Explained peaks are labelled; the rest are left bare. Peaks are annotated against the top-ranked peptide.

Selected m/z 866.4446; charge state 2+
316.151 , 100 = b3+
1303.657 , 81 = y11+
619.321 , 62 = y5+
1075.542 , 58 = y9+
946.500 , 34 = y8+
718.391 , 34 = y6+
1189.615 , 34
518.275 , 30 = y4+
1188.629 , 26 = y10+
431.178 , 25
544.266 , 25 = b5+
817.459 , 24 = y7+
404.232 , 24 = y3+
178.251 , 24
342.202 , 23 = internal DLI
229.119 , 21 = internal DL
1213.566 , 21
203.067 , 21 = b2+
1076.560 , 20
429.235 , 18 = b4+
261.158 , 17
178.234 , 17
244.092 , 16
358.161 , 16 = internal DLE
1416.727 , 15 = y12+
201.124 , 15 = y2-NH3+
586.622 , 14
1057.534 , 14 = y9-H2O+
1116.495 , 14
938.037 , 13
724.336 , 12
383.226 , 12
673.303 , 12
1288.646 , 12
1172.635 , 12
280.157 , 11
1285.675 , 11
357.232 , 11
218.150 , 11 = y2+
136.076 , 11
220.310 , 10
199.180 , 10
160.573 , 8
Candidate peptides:
1) SDLIDLEEVVTNWAK | high, 99%
PTMs: none; Formula: C77H122N18O27; Calculated monoisotopic mass: 1730.8727 Da; Mass error: +1.1 ppm; Explained intensity: 65%; Cleavages seen: 12 of 14; From protein: LIN-24 (Twenty-four) Like (lntl-1, H2KYP1); Protein positions: 41-55; Residues whose order the peaks leave open: S1-D2, A14-K15

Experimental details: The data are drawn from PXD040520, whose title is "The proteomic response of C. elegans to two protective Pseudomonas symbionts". The specimen is from Caenorhabditis elegans. Sample conditions: material: whole body; genotype: wild type; treatment: Escherichia coli OP50 (control); time: 12 h post L4 (young adult); medium: peptone-free medium plates. Digestion was done with trypsin. For these measurements the instrument was Orbitrap Fusion Lumos and fragmentation was done by HCD.